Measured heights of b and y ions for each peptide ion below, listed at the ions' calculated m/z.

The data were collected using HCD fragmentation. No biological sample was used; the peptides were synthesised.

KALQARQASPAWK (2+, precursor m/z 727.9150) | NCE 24
147.113	12	y1
333.192	21	y2
501.282	34	y4
561.823	25	b11 2+
588.314	8	y5
628.349	18	y11 2+
654.862	100	b12 2+
663.867	49	y12 2+
867.516	11	b8
954.548	31	b9
1122.638	25	b11
1142.607	7	y10

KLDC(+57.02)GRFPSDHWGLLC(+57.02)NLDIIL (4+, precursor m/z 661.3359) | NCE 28
132.102	14	y1
242.186	1	b2
245.186	16	y2
357.213	1	b3
365.687	2	b6 2+
557.268	2	b14 3+
588.777	1	b10 2+
594.963	4	b15 3+
648.307	4	b16 3+
657.306	2	b11 2+
686.321	14	b17 3+
724.016	4	b18 3+
730.366	5	b6
750.346	1	b12 2+
762.358	100	b19 3+
778.857	1	b13 2+
800.053	9	b20 3+
801.052	3	y20 3+
837.747	2	b21 3+
891.941	4	b15 2+
971.956	2	b16 2+
1028.978	1	b17 2+
1085.520	1	b18 2+
1143.033	14	b19 2+
1199.575	2	b20 2+
1201.075	1	y20 2+

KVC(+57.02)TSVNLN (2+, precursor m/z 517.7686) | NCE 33
133.061	100	y1
228.171	4	b2
246.145	23	y2
288.644	2	b5 2+
338.178	1	b6 2+
360.188	3	y3
388.201	7	b3
395.200	2	b7 2+
451.742	4	b8 2+
459.256	1	y4
489.249	4	b4
546.288	1	y5
576.281	17	b5
675.349	21	b6
789.392	41	b7
902.476	9	b8

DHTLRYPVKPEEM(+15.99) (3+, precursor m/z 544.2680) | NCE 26
166.053	29	y1
253.093	74	b2
295.096	4	y2
312.167	10	b5 2+
354.141	9	b3
374.681	1	y6 2+
393.698	13	b6 2+
423.207	7	y7 2+
442.225	3	b7 2+
491.759	6	b8 2+
504.739	2	y8 2+
521.191	12	y4
555.806	5	b9 2+
582.790	6	y9 2+
623.326	3	b5
639.332	21	y10 2+
649.286	5	y5
668.854	9	b11 2+
689.855	100	y11 2+
733.375	18	b12 2+
748.355	3	y6
758.385	2	y12 2+
786.389	4	b6
845.407	6	y7
982.510	4	b8
1008.471	2	y8
1110.605	1	b9

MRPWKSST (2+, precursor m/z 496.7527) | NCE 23
120.066	14	y1
207.098	31	y2
288.149	53	b2
294.130	13	y3
350.192	12	b5 2+
353.182	3	y6 2+
385.202	12	b3
393.708	50	b6 2+
422.225	15	y4
431.233	2	y7 2+
437.224	80	b7 2+
571.281	33	b4
699.376	100	b5
705.357	45	y6
786.408	32	b6
873.440	5	b7

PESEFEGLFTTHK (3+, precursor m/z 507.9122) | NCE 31
147.113	17	y1
227.103	24	b2
243.637	4	y4 2+
284.172	23	y2
314.135	10	b3
317.171	28	y5 2+
373.713	10	y6 2+
385.219	17	y3
402.224	13	y7 2+
443.177	33	b4
466.745	3	y8 2+
486.267	65	y4
540.280	6	y9 2+
590.246	35	b5
604.801	3	y10 2+
633.336	100	y5
648.317	11	y11 2+
712.838	3	y12 2+
719.288	6	b6
746.420	12	y6
776.310	38	b7
803.441	38	y7
889.394	9	b8
932.484	8	y8
1079.552	3	y9

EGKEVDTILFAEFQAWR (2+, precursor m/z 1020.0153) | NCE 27
175.119	20	y1
315.166	16	b3
361.198	16	y2
432.235	17	y3
444.209	43	b4
543.277	48	b5
560.294	14	y4
658.304	40	b6
707.362	34	y5
759.352	15	b7
836.405	41	y6
872.436	42	b8
907.442	70	y7
926.983	10	y15 2+
955.494	9	y16 2+
985.520	34	b9
1054.510	91	y8
1132.589	20	b10
1167.595	100	y9
1203.626	10	b11
1280.679	25	y10
1332.668	5	b12
1381.726	29	y11
1479.737	3	b13
1496.753	29	y12
1595.822	10	y13
1607.795	2	b14
1724.864	6	y14

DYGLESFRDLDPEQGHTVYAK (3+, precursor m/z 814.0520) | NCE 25
147.113	7	y1
218.150	5	y2
279.098	12	b2
336.119	29	b3
359.698	3	y6 2+
381.213	7	y3
388.208	2	y7 2+
449.203	6	b4
452.238	6	y8 2+
480.282	2	y4
516.759	1	y9 2+
542.241	1	b9 2+
565.285	100	y10 2+
578.246	4	b5
581.329	4	y5
598.783	1	b10 2+
622.799	4	y11 2+
656.296	4	b11 2+
679.341	3	y12 2+
704.823	1	b12 2+
718.388	3	y6
769.344	1	b13 2+
775.410	11	y7
814.905	8	y14 2+
833.373	1	b14 2+
888.439	3	y15 2+
903.468	7	y8
930.413	2	b16 2+
931.955	10	y16 2+
968.447	1	b8
980.937	2	b17 2+
996.477	18	y17 2+
1032.511	3	y9
1053.019	3	y18 2+
1081.529	21	y19 2+
1083.474	2	b9
1112.003	3	b19 2+
1129.564	12	y10
1147.522	4	b20 2+
1196.558	3	b10
1244.591	2	y11
1311.585	32	b11
1537.681	2	b13

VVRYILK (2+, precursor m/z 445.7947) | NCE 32
147.113	64	y1
199.144	5	b2
259.658	4	b4 2+
260.197	22	y2
316.200	3	b5 2+
346.726	1	y5 2+
355.245	20	b3
373.281	1	y3
396.261	4	y6 2+
518.309	35	b4
536.344	3	y4
631.393	100	b5
692.445	13	y5
744.477	56	b6
791.514	13	y6

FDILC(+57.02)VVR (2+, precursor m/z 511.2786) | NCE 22
175.119	11	y1
263.103	65	b2
267.147	1	y4 2+
274.187	9	y2
323.689	2	y5 2+
373.256	14	y3
376.187	54	b3
380.231	31	y6 2+
437.744	1	y7 2+
489.271	13	b4
533.286	98	y4
646.370	100	y5
649.301	4	b5
748.370	3	b6
759.455	68	y6
847.438	2	b7
874.482	23	y7

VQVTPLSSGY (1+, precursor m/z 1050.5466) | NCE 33
182.081	4	y1
228.134	63	b2
239.103	15	y2
326.135	6	y3
327.203	25	b3
413.167	18	y4
428.250	14	b4
525.303	5	b5
526.251	7	y5
623.304	100	y6
638.387	2	b6
724.351	16	y7
725.419	1	b7
812.451	1	b8

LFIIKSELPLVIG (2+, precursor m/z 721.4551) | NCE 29
189.123	94	y2
261.160	60	b2
288.192	12	y3
374.244	36	b3
401.276	1	y4
416.252	1	b7 2+
472.794	6	b8 2+
487.328	13	b4
498.329	23	y5
521.321	100	b9 2+
577.863	33	b10 2+
611.413	3	y6
615.423	3	b5
627.397	18	b11 2+
702.455	3	b6
831.497	11	b7
944.582	62	b8
955.582	4	y9
1041.634	7	b9
1068.666	4	y10
1154.718	83	b10
1181.750	4	y11
1253.787	66	b11

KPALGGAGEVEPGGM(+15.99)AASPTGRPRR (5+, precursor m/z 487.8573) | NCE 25
175.119	3	y1
298.182	1	b7 2+
309.514	1	y8 3+
391.214	3	b9 2+
405.884	2	y11 3+
410.276	2	b4
420.252	3	y7 2+
440.748	2	b10 2+
443.898	3	y13 3+
463.768	5	y8 2+
476.249	100	y14 3+
499.286	4	y9 2+
505.269	3	b11 2+
519.263	4	y15 3+
524.319	4	b6
534.805	5	y10 2+
552.286	4	y16 3+
614.308	4	y18 3+
652.378	5	b8
665.344	3	y13 2+
713.870	8	y14 2+
781.420	19	b9
880.489	5	b10
1009.531	3	b11

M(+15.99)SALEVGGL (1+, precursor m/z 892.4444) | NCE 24
189.123	1	y2
235.075	8	b2
246.145	2	y3
306.112	14	b3
345.213	6	y4
419.196	24	b4
474.256	14	y5
548.238	75	b5
587.340	13	y6
647.307	100	b6
658.377	6	y7
704.328	28	b7
745.409	1	y8
761.350	18	b8